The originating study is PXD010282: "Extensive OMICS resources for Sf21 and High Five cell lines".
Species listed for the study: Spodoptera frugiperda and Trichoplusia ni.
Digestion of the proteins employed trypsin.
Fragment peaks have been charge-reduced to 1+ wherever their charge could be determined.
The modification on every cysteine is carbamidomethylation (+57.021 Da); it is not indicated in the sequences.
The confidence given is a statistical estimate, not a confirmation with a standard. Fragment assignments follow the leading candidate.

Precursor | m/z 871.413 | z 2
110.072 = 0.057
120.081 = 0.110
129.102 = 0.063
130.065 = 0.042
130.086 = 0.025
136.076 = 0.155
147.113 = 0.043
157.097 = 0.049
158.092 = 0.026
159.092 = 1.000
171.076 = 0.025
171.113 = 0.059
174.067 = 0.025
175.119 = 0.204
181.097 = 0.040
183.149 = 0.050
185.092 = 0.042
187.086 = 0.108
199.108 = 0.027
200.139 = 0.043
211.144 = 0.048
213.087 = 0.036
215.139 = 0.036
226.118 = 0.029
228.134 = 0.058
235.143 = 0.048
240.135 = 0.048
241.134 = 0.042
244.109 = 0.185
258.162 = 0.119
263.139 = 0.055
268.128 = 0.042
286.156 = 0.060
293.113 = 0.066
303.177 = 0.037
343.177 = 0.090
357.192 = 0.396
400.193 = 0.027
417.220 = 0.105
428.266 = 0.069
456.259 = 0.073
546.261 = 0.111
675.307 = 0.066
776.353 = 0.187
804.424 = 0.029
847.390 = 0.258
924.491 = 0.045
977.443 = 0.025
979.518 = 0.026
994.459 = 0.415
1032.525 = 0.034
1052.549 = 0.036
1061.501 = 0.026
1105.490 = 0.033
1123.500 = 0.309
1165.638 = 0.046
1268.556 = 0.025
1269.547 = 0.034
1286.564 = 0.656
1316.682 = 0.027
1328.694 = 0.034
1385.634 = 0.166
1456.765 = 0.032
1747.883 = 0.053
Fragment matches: 175.119 -> y1 +R; 303.177 -> y2 +Q; 417.220 -> y3 +N; 546.261 -> y4 +E; 675.307 -> y5 +E; 776.353 -> y6 +T; 847.390 -> y7 +A; 994.459 -> y8 +F; 1123.500 -> y9 +E; 1286.564 -> y10 +Y; 1385.634 -> y11 +V; 171.113 -> b2 +LG; 357.192 -> b3 +W; 456.259 -> b4 +V; 158.092 -> y1-NH3; 400.193 -> y3-NH3; 1105.490 -> y9-H2O; 1268.556 -> y10-H2O; 1269.547 -> y10-NH3; 428.266 -> a4; 235.143 -> internal-VY-CO; 244.109 -> internal-GW; 258.162 -> internal-WV-CO; 263.139 -> internal-VY; 286.156 -> internal-WV; 293.113 -> internal-YE; 343.177 -> internal-GWV; 120.081 -> imm(F); 136.076 -> imm(Y); 159.092 -> imm(W)
Top candidate: LGWVYEFATEENQR, 0.99
Modified residues: none | Elemental formula: C79H112N20O25 | Bond coverage: 12 of 13 | Neutral mass: 1740.811 Da